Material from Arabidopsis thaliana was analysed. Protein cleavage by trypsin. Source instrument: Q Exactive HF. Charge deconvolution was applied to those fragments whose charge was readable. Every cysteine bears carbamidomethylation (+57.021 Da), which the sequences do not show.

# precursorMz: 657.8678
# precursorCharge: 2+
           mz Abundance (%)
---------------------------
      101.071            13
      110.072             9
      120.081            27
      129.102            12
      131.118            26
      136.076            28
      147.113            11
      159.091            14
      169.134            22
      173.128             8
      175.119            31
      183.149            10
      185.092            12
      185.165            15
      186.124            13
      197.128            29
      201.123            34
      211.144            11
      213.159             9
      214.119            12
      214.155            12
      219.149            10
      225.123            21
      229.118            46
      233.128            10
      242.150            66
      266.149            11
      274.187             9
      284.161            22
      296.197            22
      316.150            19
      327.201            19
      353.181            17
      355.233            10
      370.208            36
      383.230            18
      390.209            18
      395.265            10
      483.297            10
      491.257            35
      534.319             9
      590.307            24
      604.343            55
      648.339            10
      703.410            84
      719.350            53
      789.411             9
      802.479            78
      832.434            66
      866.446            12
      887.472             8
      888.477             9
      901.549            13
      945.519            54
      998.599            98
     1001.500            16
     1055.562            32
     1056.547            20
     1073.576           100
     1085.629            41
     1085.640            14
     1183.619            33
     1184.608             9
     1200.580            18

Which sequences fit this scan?
1. IQQLLENMAVR - 99%

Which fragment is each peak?
175.119 -> y1, 274.187 -> y2, 590.307 -> y5, 719.350 -> y6, 832.434 -> y7, 945.519 -> y8, 1073.576 -> y9, 242.150 -> b2, 370.208 -> b3, 483.297 -> b4, 1055.562 -> y9-18, 1056.547 -> y9-17, 1183.619 -> y10-18, 1184.608 -> y10-17, 225.123 -> b2-17, 353.181 -> b3-17, 214.155 -> a2, 355.233 -> int QLL, 101.071 -> Imm-Q

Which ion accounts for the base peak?
The peak at m/z 1073.576 is the ion y9, which here means the last 9 residues (QLLENMAVR), charge 1+.

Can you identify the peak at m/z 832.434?
m/z 832.434: y7, the last 7 residues (LENMAVR), charge 1+.